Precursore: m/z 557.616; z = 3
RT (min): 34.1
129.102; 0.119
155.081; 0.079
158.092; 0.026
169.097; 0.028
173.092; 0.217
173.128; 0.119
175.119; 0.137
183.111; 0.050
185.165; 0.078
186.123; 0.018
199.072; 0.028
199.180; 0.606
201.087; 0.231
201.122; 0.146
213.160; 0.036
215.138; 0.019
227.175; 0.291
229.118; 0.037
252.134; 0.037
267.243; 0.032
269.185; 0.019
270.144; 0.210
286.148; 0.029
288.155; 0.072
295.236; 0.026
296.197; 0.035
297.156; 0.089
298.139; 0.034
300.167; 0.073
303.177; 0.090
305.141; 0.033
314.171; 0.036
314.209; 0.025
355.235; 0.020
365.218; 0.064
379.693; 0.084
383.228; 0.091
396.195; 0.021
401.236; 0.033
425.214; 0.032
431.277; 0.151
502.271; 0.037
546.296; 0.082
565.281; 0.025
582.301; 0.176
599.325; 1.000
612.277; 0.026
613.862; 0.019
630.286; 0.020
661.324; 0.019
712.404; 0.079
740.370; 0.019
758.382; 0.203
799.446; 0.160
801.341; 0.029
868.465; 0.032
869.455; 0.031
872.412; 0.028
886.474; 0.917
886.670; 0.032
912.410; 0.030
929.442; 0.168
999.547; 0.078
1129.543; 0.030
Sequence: AEIVESLGNPDDQRK
Confidence in the match: 99%
Competing matches: none
Chemical formula: C69H115N21O27
Calculated monoisotopic mass: 1669.8271 Da
Backbone bonds with an ion: 9 of 14
Residues the ladder does not order: A1-E2, V4-E5, S6-L7, Q13-K15
Peak annotations: 129.102 is y1-H2O; 173.092 is a2; 201.087 is b2; 314.171 is b3; 379.693 is y6^2; 431.277 is y3; 546.296 is y4; 565.281 is y10^2; 661.324 is y5; 740.370 is y6-H2O; 758.382 is y6; 872.412 is y7; 912.410 is y8-NH3; 929.442 is y8; 1129.543 is y10

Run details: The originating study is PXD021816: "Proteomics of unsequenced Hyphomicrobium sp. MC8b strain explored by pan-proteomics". Organism of origin: Hyphomicrobium sp. MC8b. Sample details: strain: MC8b; material: cells; medium: mineral minimal medium; time: exponential phase; genome: PRJEB40967. Protein cleavage by trypsin. Mass spectrometer used: Q Exactive HF.